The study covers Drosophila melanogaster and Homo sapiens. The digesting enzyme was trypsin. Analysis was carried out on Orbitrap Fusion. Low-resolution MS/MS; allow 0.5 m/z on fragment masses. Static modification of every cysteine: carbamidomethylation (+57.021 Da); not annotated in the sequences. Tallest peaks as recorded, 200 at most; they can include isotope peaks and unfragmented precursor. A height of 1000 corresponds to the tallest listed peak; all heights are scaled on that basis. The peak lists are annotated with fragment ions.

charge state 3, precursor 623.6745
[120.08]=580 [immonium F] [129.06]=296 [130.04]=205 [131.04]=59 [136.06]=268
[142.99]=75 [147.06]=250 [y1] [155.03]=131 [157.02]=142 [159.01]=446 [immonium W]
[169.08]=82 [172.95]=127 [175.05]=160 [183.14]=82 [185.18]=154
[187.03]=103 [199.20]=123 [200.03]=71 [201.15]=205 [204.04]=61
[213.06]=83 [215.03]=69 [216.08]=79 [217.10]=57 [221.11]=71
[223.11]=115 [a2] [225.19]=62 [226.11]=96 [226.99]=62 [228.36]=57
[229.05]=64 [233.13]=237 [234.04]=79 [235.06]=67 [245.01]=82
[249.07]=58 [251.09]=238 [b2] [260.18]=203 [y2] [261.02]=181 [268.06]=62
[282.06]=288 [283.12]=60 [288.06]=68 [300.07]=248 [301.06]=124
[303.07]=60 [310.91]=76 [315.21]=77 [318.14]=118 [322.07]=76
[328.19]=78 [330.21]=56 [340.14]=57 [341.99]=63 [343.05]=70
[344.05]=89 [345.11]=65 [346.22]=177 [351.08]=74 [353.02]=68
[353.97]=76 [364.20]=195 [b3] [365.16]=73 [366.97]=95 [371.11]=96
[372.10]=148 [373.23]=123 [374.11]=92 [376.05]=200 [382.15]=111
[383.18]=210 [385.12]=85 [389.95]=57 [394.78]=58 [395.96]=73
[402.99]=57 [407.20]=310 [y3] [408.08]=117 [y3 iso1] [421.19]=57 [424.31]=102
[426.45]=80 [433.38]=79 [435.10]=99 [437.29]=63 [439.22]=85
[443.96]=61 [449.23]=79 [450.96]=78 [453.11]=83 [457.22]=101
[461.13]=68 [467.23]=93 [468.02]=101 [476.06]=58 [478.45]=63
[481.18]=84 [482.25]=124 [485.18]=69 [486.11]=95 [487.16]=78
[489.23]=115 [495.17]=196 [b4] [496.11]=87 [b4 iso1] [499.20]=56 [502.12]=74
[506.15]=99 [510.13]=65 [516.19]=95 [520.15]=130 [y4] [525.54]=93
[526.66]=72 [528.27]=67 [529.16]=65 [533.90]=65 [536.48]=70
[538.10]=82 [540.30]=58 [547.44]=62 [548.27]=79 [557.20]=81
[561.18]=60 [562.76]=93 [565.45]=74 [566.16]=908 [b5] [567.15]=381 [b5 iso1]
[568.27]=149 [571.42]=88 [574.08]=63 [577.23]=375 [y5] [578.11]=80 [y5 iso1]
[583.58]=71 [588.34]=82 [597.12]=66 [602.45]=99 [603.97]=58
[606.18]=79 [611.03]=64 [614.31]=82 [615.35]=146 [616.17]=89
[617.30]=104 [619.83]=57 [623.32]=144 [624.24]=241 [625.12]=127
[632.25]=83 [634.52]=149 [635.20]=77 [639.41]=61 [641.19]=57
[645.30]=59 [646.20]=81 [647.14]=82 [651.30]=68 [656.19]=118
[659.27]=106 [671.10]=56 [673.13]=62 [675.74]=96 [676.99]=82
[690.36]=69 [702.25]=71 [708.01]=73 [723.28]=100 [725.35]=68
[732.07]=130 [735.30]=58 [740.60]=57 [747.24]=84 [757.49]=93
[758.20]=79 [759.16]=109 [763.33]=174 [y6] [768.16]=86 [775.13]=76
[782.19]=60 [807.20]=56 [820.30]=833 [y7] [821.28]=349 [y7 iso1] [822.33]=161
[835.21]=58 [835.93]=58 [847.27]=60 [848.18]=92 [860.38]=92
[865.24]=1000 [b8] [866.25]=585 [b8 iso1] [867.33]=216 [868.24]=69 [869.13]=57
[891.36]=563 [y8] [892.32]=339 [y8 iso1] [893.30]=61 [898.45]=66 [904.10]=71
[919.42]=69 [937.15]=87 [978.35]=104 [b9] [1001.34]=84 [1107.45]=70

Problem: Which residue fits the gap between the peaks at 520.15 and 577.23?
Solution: The difference is 57.08, which corresponds to glycine (G), residue mass 57.02.

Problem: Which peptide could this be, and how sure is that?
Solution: HLLMAPSDIAGWGIFLK (99%)

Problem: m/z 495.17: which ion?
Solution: At m/z 495.17: b4, corresponding to the first 4 residues (HLLM), charge 1+.